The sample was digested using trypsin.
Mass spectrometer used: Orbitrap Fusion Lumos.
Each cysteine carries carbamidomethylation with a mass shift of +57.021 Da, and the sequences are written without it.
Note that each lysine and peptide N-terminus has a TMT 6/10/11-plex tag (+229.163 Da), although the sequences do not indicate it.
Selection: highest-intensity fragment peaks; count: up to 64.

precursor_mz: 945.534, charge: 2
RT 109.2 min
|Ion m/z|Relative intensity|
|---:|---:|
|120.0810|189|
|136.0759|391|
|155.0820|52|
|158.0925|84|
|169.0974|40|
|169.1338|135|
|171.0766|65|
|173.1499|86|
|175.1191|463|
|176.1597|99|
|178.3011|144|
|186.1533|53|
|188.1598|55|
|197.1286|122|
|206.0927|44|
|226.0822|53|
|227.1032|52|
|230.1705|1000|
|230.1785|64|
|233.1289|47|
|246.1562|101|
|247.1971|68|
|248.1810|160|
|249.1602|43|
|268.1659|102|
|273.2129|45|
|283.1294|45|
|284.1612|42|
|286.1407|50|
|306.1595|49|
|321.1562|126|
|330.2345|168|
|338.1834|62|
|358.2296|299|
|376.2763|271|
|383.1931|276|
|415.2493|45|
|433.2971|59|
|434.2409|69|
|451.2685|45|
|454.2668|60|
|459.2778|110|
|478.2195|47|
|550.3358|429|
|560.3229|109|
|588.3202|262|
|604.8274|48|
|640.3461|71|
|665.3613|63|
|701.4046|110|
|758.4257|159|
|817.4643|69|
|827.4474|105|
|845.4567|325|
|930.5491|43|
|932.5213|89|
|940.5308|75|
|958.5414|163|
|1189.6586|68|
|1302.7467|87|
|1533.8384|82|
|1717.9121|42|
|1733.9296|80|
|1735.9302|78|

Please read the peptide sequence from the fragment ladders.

Precursor m/z = 945.534, charge = 2+, neutral mass = 1889.053 Da.

y-ion series, C-terminus onward, starting at 19.018 (water plus a proton):
y1 175.1191: +156.1013 = R
y2 338.1834: +163.0643 = Y
y3 451.2685: +113.0851 = L/I
y4 550.3358: +99.0673 = V
y5 665.3613: +115.0255 = D
y? 932.5213: +267.1600 = residues not identified by this step
y? 1189.6586: +257.1373 = a mass that would fit R + T
y? 1302.7467: +113.0881 = L/I
MH+ - last y ion: 587.31 = residues not identified by this step

The b ladder begins at 1.007 (a proton) and is read from the N-terminus:
b1 358.2296: +357.2223 = Q with the terminal +229.16
b2 459.2778: +101.0482 = T
b3 588.3202: +129.0424 = E
b4 701.4046: +113.0844 = L/I
b5 758.4257: +57.0211 = G
b6 845.4567: +87.0310 = S
b7 958.5414: +113.0847 = L/I

From these steps alone: QTELGSL[267.1600 Da]DVLYR. I and L are not distinguished.

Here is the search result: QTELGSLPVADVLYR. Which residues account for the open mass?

267.1600 = PVA (calculated 267.158)
The whole peptide comes to 1889.046 Da, against 1889.053 measured.

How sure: 99%
Labelled peaks:
230.1705,cleaved tag
175.1191,y1
550.3358,y4
136.0759,imm(Y)
845.4567,b6
358.2296,b1
383.1931,internal PVAD
588.3202,b3
330.2345,a1
958.5414,b7
758.4257,b5
169.1338,internal PV-CO
321.1562,y2-NH3
197.1286,internal PV
459.2778,b2
701.4046,b4
560.3229,a3
827.4474,b6-H2O
268.1659,internal PVA
932.5213,y8
1302.7467,y12
158.0925,y1-NH3
940.5308,b7-H2O
817.4643,y7-H2O
434.2409,y3-NH3
1189.6586,y11
665.3613,y5
338.1834,y2
286.1407,internal VAD
451.2685,y3
930.5491,a7